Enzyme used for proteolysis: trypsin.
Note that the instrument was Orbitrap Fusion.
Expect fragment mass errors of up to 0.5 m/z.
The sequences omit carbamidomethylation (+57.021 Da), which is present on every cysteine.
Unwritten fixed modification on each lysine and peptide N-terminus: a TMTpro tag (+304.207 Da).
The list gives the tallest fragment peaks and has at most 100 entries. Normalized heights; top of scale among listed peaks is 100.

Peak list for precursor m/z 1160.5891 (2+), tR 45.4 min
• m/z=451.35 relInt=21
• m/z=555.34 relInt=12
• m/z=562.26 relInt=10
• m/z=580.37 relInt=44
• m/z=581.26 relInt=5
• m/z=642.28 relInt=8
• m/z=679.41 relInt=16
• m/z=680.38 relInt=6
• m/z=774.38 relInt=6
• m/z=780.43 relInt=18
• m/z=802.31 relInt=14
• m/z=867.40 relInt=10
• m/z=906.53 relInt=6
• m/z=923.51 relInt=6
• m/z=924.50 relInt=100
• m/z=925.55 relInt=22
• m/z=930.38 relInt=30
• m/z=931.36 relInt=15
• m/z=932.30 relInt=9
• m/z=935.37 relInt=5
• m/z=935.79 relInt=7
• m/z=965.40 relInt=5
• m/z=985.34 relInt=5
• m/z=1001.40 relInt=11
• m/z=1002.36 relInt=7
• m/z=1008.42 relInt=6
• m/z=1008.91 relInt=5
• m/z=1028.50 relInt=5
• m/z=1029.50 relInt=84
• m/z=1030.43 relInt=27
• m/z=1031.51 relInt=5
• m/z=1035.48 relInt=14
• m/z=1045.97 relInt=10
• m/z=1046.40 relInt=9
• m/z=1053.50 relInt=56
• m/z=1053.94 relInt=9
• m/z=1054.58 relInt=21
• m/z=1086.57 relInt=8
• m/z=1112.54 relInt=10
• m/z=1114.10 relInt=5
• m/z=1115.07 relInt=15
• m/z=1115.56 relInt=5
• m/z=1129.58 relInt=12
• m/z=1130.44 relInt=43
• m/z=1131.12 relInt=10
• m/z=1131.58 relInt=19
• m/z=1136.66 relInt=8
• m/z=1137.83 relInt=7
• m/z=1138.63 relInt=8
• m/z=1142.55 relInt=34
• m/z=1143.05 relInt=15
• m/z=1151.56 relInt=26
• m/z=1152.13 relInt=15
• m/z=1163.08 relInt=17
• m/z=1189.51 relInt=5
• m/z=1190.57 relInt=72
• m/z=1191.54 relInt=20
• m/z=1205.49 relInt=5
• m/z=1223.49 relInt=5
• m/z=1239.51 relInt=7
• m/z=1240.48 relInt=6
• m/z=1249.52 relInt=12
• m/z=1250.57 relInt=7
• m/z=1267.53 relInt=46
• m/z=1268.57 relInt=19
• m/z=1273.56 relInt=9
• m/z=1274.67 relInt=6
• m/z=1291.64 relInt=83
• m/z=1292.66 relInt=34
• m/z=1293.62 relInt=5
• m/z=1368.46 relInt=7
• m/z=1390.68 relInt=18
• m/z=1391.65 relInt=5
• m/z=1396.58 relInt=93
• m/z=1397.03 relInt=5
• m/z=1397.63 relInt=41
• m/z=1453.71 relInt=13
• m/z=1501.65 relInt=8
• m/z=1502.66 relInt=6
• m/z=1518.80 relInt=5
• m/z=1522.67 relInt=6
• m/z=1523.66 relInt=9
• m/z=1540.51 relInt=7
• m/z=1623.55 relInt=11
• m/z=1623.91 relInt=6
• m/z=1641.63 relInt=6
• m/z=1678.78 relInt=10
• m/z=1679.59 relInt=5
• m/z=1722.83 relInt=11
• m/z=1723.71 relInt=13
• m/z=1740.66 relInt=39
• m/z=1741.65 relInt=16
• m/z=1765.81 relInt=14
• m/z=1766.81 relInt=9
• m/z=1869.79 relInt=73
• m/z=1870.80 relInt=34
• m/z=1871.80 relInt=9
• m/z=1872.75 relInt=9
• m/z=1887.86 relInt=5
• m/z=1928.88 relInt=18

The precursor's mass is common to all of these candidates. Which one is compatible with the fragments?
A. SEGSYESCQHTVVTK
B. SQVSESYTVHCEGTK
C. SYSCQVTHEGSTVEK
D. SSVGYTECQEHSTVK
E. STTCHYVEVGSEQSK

C: SYSCQVTHEGSTVEK. In terms of matched b and y ions, the counts are 5 for A, 6 for B, 29 for C, 8 for D and 7 for E.

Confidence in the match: very strong
Labelled peaks:
ion	m/z
y1+	451.35
y2+	580.37
y3+	679.41
y4+	780.43
y5+	867.40
y6+	924.50
y7+	1053.50
y8+	1190.57
y9+	1291.64
y10+	1390.68
y11+	1518.80
y12+	1678.78
y13+	1765.81
y14+	1928.88
b2+	555.34
b3+	642.28
b4+	802.31
b5+	930.38
b6+	1029.50
b7+	1130.44
b8+	1267.53
b9+	1396.58
b10+	1453.71
b11+	1540.51
b12+	1641.63
b13+	1740.66
b14+	1869.79
b14++	935.37
y2-H2O+	562.26
y6-H2O+	906.53
y7-H2O+	1035.48
y9-H2O+	1273.56
y11-NH3+	1501.65
b7-H2O+	1112.54
b8-H2O+	1249.52
b11-H2O+	1522.67
b11-NH3+	1523.66
b13-H2O+	1722.83
b13-NH3+	1723.71
a4+	774.38
a6+	1001.40
a8+	1239.51
precursor-H2O++	1151.56
y2+ isotope	581.26
y3+ isotope	680.38
y6+ isotope	925.55
b5+ isotope	931.36
b6+ isotope	1030.43
y8+ isotope	1191.54
b8+ isotope	1268.57
y9+ isotope	1292.66
y10+ isotope	1391.65
y11-NH3+ isotope	1502.66
y12+ isotope	1679.59
b13+ isotope	1741.65
y13+ isotope	1766.81
b14+ isotope	1870.80